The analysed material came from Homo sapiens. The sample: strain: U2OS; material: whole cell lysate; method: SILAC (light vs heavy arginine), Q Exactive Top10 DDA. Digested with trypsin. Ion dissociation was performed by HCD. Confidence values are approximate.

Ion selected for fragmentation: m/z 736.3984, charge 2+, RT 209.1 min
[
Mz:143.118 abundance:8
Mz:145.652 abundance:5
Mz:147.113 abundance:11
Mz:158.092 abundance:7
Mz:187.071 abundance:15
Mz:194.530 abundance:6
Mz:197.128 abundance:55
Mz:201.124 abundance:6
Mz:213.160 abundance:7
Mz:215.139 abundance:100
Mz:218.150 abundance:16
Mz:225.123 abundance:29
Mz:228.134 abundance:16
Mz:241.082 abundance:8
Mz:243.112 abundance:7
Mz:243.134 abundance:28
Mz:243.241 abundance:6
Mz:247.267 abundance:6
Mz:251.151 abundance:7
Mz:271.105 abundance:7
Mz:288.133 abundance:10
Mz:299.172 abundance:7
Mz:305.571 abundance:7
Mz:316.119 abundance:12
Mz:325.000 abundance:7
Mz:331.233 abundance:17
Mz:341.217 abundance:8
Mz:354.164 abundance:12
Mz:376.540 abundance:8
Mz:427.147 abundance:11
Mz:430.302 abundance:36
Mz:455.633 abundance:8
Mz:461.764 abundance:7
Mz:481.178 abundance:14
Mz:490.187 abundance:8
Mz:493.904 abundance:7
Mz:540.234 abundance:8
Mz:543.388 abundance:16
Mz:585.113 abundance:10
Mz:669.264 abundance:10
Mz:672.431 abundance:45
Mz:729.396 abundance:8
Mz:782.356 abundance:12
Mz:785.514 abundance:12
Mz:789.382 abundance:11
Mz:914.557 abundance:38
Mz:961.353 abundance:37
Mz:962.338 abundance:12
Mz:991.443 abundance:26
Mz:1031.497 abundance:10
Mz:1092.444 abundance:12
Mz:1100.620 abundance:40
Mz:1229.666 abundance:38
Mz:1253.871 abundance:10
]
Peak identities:
147.113	y1
218.150	y2
331.233	y3
430.302	y4
543.388	y5
672.431	y6
785.514	y7
914.557	y8
1100.620	y10
1229.666	y11
243.134	b2
201.124	y2-NH3
225.123	b2-H2O
354.164	b3-H2O
540.234	b5-H2O
782.356	b7-H2O
215.139	a2
187.071	EG internal
213.160	IV internal
Candidate: EIEGEEIEIVLAK
Confidence in the match: 99%
Chemical formula: C65H110N14O24
Matched intensity: 55%
Backbone bonds with an ion: 10 of 12
From protein: Heterogeneous nuclear ribonucleoprotein R (HNRNPR, O43390)
Position in protein: 398-410
Measured neutral mass: 1470.782 Da
Residues the ladder does not order: E1-I2, G4-E5